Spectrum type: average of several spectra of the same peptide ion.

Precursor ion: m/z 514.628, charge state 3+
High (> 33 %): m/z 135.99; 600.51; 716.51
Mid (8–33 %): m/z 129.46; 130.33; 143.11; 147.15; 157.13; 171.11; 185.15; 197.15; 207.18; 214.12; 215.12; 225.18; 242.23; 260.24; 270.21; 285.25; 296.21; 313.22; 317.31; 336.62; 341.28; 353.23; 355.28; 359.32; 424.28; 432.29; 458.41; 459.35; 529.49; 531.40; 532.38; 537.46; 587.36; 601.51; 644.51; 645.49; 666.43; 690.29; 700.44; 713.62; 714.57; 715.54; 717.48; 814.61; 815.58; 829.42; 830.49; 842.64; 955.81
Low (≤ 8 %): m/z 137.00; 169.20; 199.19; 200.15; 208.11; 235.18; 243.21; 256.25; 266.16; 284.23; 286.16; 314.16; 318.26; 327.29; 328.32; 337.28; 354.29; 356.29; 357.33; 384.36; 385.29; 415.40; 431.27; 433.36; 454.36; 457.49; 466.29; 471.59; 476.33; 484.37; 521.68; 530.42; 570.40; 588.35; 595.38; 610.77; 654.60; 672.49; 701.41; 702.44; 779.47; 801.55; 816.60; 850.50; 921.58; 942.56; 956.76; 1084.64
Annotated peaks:
- 147.15: y1
- 260.24: y2
- 359.32: y3
- 458.41: y4
- 529.49: y5
- 600.51: y6
- 713.62: y7
- 842.64: y8
- 955.81: y9
- 654.60: y12++
- 235.18: b2
- 587.36: b5
- 700.44: b6
- 829.42: b7
- 415.40: b7++
- 942.56: b8
- 1084.64: b10
- 242.23: y2-H2O
- 570.40: b5-NH3
- 207.18: a2
- 135.99: Y immonium
- 530.42: y5 iso1
- 588.35: b5 iso1
- 601.51: y6 iso1
- 701.41: b6 iso1
- 714.57: y7 iso1
- 830.49: b7 iso1
- 956.76: y9 iso1
Interpretation: YASHQLELAAVVLK, probability 99%
Mods: none
Order not shown by the fragments: Y1-A2, S3-Q5

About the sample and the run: Sample species: Zea mays. Which fragmentation method? HCD. Fragment m/z values are accurate only to about 0.5.